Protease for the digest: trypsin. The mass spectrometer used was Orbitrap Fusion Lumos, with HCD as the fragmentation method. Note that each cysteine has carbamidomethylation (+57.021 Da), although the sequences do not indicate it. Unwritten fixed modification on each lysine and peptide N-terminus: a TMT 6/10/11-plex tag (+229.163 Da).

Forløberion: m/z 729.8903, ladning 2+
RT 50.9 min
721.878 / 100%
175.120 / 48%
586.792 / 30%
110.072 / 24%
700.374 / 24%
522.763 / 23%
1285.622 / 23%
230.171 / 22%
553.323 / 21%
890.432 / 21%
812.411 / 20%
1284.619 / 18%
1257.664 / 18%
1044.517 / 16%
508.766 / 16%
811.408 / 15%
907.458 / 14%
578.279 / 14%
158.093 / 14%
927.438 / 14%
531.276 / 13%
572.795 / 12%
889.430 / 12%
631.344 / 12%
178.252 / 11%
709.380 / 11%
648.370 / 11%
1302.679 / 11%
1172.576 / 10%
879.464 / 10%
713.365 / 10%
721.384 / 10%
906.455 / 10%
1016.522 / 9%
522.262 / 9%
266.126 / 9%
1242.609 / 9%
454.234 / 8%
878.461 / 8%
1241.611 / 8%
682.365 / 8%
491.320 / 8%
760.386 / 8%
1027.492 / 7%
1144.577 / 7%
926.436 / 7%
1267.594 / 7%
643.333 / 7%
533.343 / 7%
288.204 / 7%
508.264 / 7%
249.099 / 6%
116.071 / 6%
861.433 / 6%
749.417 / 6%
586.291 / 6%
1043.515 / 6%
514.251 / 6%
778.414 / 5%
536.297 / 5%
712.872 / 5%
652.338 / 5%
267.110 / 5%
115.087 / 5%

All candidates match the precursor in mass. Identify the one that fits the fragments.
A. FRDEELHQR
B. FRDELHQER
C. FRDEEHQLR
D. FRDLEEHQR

C, i.e. FRDEEHQLR.

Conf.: 99%
Assignments:
imm(H)	110.072
y_1-NH3	158.093
y_1	175.120
intact tag	230.171
y_2	288.204
b_6(2+)	522.262
b_2	533.343
y_4-NH3	536.297
y_4	553.323
b_7(2+)	586.291
b_3-NH3	631.344
b_3	648.370
y_5	682.365
b_4-NH3	760.386
y_6	811.408
a_5	878.461
b_5-NH3	889.430
b_5	906.455
y_7	926.436
b_6	1043.515